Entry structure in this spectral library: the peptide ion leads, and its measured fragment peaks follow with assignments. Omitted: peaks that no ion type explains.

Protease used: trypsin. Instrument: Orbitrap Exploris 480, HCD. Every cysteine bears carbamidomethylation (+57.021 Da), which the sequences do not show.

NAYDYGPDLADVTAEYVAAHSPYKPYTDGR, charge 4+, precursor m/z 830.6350
136.076  100 [imm Y]
158.092  85 [a_2]
186.087  73 [b_2]
213.087  15 [int PD]
232.140  36 [y_2]
251.102  11 [int YD-CO]
270.108  21 [int GPD]
279.098  15 [int YD]
326.171  10 [int PDL]
349.150  35 [b_3]
383.195  10 [int GPDL]
464.177  27 [b_4]
627.238  9 [b_5]
708.332  24 [y_6]
731.857  14 [y_13++]
781.389  11 [y_14++]
781.890  12 [y_14++ isotope]
862.923  18 [y_15++]
927.444  24 [y_16++]
962.965  24 [y_17++]
1013.489  57 [y_18++]
1063.028  20 [y_19++]
1096.542  19 [y_9]
1120.539  41 [y_20++]
1156.058  48 [y_21++]
1183.572  11 [y_10]
1195.484  9 [b_11]
1212.599  9 [y_22++]
1318.645  11 [y_24++]
Confidence: 99%

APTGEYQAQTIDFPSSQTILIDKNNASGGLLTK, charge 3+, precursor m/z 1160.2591
120.081  21 [imm F]
129.102  17 [y_1-H2O]
141.102  42 [a_2]
147.113  30 [y_1]
248.161  31 [y_2]
270.143  23 [b_3]
361.246  33 [y_3]
385.171  24 [int PTGE]
400.185  19 [int PSSQ]
438.198  22 [b_5-H2O]
456.207  69 [b_5]
531.350  14 [y_5]
551.819  20 [y_11++]
588.379  20 [y_6]
591.275  23 [a_6]
614.312  18 [int PSSQTI]
619.274  44 [b_6]
675.403  28 [y_7]
722.415  20 [y_14++]
747.327  90 [b_7]
818.368  61 [b_8]
860.480  18 [y_9]
946.437  63 [b_9]
974.522  35 [y_10]
1029.073  64 [y_20++]
1047.477  20 [b_10]
1048.489  24 [b_10 isotope]
1102.609  97 [y_11]
1142.555  36 [b_11-H2O]
1216.659  22 [y_23++]
1217.647  100 [y_12]
1267.187  37 [y_24++]
1275.589  53 [b_12]
1330.730  42 [y_13]
1331.215  36 [y_25++]
1366.743  32 [y_26++]
1405.619  17 [b_13-NH3]
1422.666  70 [b_13]
1430.772  17 [y_27++]
1443.825  51 [y_14]
1512.271  18 [y_28++]
1821.814  17 [b_17]
2057.088  19 [y_20]
Confidence: 98%